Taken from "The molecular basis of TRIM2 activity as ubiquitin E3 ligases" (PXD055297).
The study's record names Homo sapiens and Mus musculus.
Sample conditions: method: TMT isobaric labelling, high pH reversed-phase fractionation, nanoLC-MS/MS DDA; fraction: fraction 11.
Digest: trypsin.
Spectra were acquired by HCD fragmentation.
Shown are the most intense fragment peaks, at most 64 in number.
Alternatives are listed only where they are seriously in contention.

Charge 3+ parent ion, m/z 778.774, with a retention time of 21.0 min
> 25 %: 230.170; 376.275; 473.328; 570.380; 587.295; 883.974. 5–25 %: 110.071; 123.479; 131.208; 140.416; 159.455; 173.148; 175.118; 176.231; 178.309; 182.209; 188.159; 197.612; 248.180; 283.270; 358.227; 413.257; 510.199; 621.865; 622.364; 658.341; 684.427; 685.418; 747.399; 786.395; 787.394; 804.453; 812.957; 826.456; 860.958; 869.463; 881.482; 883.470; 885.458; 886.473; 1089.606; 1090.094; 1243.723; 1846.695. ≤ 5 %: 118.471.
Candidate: (+229.16)-QNDAQVK(+229.16)PSSHNPPK(+229.16)
Probability: 0.99
Modified residues: a TMT 6/10/11-plex tag on the N-terminus, a TMT 6/10/11-plex tag on K7 and a TMT 6/10/11-plex tag on K15
Formula: C93[13C]12H171N26[15N]3O30
Theoretical neutral mass: 2333.3060 Da
Intensity explained: 60%
Bonds covered: 10 of 14
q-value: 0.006
Protein: E3 ubiquitin-protein ligase UHRF2 (Uhrf2, Q7TMI3)
Taxon: Mus musculus
Residues whose order the peaks leave open: N2-D3, P8-H11
Marked peaks: 110.07 [immonium H] | 230.17 [whole tag] | 358.23 [b1] | 376.28 [y1] | 473.33 [y2] | 570.38 [y3] | 587.30 [b3] | 621.87 [b7(2+)] | 622.36 [b7(2+) 13C] | 658.34 [b4] | 684.43 [y4] | 786.40 [b5] | 804.45 [y5-17] | 885.46 [b6]